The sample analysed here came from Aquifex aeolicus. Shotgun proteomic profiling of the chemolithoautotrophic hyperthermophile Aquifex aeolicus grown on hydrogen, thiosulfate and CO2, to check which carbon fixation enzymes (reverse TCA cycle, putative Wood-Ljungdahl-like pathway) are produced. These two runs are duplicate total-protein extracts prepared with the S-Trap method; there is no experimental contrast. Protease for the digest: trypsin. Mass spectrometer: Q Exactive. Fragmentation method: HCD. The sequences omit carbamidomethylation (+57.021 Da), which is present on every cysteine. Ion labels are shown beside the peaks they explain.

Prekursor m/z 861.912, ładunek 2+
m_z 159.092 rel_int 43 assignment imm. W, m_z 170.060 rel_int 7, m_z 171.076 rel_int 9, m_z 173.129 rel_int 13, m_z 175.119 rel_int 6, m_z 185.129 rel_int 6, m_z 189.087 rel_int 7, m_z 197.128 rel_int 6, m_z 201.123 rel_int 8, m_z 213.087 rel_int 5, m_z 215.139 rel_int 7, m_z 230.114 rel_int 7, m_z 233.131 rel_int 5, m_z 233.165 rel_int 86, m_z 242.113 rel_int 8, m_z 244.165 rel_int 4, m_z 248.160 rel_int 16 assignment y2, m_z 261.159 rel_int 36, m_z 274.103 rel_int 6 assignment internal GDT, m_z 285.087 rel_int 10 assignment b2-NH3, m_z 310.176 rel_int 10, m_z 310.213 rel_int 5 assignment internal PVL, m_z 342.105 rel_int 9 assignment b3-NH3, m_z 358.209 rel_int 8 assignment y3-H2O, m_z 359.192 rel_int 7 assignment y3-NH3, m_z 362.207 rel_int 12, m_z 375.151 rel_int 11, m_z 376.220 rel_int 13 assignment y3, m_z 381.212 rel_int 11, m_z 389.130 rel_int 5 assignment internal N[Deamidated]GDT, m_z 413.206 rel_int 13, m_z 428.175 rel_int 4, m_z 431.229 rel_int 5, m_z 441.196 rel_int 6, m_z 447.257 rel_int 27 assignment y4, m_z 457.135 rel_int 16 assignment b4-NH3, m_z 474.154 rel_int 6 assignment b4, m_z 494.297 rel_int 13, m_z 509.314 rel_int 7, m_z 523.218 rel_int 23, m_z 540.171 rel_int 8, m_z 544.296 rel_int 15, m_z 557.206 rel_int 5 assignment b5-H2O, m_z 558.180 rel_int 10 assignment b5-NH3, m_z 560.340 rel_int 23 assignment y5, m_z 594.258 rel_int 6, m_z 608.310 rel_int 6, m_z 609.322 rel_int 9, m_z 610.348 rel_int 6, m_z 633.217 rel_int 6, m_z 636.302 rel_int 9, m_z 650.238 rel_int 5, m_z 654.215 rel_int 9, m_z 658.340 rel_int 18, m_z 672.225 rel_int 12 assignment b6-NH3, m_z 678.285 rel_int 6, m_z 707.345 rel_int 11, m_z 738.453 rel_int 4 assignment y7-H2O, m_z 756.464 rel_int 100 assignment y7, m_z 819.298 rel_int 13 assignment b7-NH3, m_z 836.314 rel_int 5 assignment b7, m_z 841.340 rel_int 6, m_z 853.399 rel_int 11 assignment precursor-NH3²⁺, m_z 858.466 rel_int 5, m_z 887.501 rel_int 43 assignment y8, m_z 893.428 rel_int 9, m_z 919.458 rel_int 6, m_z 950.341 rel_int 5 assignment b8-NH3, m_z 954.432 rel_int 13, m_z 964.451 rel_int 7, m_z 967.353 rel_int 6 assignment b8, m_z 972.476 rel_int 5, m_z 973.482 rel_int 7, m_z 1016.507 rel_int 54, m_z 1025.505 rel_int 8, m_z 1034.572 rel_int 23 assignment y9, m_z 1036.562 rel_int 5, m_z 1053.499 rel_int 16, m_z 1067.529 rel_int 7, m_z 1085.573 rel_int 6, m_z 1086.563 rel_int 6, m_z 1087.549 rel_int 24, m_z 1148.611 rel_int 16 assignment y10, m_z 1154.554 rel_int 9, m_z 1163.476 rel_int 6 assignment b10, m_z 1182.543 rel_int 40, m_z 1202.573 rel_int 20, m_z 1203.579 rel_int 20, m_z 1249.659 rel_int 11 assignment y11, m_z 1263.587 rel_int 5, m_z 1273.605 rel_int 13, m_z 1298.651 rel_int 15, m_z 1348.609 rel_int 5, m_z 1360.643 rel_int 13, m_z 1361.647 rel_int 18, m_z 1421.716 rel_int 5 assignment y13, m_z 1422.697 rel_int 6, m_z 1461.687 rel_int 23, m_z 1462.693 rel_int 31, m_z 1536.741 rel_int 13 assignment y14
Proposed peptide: WN[Deamidated]GDTNFMPVLAQTK 0.99
Mods: deamidation on N2
Formula: C77H115N19O24S
Calculated monoisotopic mass: 1721.8083 Da
Explained intensity: 36%
Cleavages seen: 11 of 14
Source protein: HIT domain-containing protein (aq_2159, O67912)
Protein positions: 152-166
Taxon: Aquifex aeolicus
Order not fixed by the main ion series: G3-D4, P9-V10, T14-K15